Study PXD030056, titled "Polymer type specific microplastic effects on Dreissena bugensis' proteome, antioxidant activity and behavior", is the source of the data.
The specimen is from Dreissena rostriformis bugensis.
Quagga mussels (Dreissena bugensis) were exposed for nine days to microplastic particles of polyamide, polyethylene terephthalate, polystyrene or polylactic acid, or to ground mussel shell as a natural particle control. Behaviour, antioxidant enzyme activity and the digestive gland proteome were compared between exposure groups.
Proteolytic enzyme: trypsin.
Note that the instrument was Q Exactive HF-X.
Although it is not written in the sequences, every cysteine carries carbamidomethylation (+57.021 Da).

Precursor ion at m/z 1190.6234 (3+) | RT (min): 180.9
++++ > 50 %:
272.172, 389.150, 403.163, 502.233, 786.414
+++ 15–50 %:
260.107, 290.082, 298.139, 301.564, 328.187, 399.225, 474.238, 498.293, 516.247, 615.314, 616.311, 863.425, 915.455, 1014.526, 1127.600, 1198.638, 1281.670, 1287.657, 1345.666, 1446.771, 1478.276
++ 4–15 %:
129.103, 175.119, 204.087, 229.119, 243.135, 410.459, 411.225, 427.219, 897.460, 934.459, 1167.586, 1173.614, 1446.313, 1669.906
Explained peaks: [(175.119, "y(1)"), (229.119, "VE internal"), (243.135, "EI internal"), (260.107, "b(2)"), (272.172, "y(2)"), (290.082, "CE internal"), (389.150, "b(3)"), (399.225, "LVEG internal"), (403.163, "CEI internal"), (427.219, "PETV internal"), (474.238, "a(4)"), (502.233, "b(4)"), (516.247, "CEIL internal"), (615.314, "b(5)"), (616.311, "y(5)"), (786.414, "y(7)"), (897.460, "y(8)-H2O"), (915.455, "y(8)"), (1014.526, "y(9)"), (1127.600, "y(10)"), (1198.638, "y(11)"), (1345.666, "y(12)"), (1478.276, "y(26)++")]
Rank 1: VCEILPETVINDKYLNPLLM[Oxidation]ALVEGLNTEPR (fairly high)
Modifications: oxidation on M20
Chemical formula: C158H261N39O50S2
Monoisotopic mass: 3568.8521 Da
Cleavages seen: 13 of 30
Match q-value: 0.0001
From protein: Importin N-terminal domain-containing protein (DPMN_172139, A0A9D4IFS8)
Position in protein: 435-465
Measured neutral mass: 3568.848 Da
Order not fixed by the main ion series: V1-C2, P6-L19, G25-L26, N27-E29